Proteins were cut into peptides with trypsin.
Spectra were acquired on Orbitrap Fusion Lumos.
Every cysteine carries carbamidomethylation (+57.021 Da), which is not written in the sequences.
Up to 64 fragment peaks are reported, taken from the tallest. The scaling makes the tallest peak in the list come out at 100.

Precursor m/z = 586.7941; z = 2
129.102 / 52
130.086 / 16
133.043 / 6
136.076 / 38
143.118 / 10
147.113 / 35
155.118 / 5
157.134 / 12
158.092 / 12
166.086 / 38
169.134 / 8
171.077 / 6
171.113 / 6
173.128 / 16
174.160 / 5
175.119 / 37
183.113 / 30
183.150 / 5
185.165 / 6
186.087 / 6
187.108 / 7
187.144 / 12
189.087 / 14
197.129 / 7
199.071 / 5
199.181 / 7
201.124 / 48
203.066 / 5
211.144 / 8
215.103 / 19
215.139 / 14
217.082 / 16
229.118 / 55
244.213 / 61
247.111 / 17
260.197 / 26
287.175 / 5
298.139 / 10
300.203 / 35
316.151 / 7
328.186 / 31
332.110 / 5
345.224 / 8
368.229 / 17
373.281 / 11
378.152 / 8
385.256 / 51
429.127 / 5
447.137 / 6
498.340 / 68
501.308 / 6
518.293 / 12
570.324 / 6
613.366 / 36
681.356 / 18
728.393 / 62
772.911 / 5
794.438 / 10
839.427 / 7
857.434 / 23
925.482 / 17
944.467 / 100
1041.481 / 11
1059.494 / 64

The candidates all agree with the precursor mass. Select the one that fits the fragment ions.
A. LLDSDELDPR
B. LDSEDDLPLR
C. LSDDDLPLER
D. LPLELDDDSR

B
b and y ions with a match: 2 for A, 10 for B, 5 for C and 3 for D.

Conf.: 0.99
Peaks accounted for: 944.467 y8 | 498.340 y4 | 1059.494 y9 | 728.393 y6 | 229.118 b2 | 385.256 y3 | 201.124 a2 | 175.119 y1 | 613.366 y5 | 857.434 y7 | 368.229 y3-NH3 | 217.082 int. SE | 189.087 int. SE-CO | 158.092 y1-NH3 | 1041.481 y9-H2O | 298.139 b3-H2O | 211.144 int. LP | 316.151 b3 | 839.427 y7-H2O | 447.137 int. DSED | 183.150 int. LP-CO | 199.071 int. SE-H2O | 332.110 int. DSE | 203.066 int. DS